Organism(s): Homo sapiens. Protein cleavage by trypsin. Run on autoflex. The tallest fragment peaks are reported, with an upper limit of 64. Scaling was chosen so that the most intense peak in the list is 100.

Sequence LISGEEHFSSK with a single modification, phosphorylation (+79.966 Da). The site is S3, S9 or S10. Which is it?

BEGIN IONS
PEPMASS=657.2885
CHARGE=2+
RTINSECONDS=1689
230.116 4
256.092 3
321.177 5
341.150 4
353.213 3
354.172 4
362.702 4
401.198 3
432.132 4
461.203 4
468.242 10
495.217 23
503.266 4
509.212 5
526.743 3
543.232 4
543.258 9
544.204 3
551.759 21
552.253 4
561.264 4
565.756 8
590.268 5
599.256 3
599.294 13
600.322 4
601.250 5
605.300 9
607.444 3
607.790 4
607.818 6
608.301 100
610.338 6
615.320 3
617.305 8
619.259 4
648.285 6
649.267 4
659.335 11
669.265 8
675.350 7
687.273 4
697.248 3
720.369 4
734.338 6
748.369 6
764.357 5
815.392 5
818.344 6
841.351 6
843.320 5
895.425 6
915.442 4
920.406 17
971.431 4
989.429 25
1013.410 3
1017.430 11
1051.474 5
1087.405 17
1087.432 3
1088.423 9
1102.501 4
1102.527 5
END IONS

y4 at 468.242, y5 at 605.300 and y8 at 920.406 will fit S3 but will not fit S9. Modification at S3 explains y4 at 468.242, y5 at 605.300 and y8 at 920.406; modification at S10 does not. S3 is the site: LIS[+79.9663]GEEHFSSK.

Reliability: 0.99
Fragment assignments:
mz,ion
321.177,y3
468.242,y4
605.300,y5
734.338,y6
920.406,y8
1087.405,y9
544.204,y9^2+
989.429,y9-H3PO4
495.217,y9-H3PO4^2+
1102.501,y10-H3PO4
551.759,y10-H3PO4^2+
353.213,b4-H3PO4
895.425,b8-H3PO4
608.301,p-H3PO4^2+
648.285,p-H2O^2+